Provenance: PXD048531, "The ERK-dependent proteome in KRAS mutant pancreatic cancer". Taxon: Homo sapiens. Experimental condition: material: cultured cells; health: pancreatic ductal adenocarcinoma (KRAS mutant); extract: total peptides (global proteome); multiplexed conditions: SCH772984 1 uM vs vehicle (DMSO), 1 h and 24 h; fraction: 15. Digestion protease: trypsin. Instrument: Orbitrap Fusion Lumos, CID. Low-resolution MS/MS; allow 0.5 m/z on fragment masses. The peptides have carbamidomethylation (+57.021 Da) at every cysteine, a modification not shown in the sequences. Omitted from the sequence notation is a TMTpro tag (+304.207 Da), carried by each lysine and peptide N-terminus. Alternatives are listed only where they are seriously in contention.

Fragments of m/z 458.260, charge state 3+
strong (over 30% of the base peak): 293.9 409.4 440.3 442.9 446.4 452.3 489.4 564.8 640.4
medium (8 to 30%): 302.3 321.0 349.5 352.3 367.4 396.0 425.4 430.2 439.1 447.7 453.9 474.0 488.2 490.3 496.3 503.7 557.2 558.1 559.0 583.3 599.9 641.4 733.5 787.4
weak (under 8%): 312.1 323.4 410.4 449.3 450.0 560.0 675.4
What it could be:
1. ALPFGSSPHR [99%]
Share of listed intensity explained: 61% | Cleavages seen: 7 of 9 | From protein: Osteopetrosis-associated transmembrane protein 1 (OSTM1, Q86WC4) | Location: 32-41 | Taxon: Homo sapiens | Measured neutral mass: 1371.758 Da
Matched peaks: 489.4 is b2, 452.3 is parent-H2O(3+), 442.9 is y8(2+), 640.4 is y6, 293.9 is b3(2+), 409.4 is y3, 396.0 is b5(2+), 599.9 is b9(2+), 583.3 is y5, 490.3 is b2 isotope, 474.0 is b7-H2O(2+), 496.3 is y4, 321.0 is y6(2+), 733.5 is b4, 787.4 is y7, 641.4 is y6 isotope, 410.4 is y3 isotope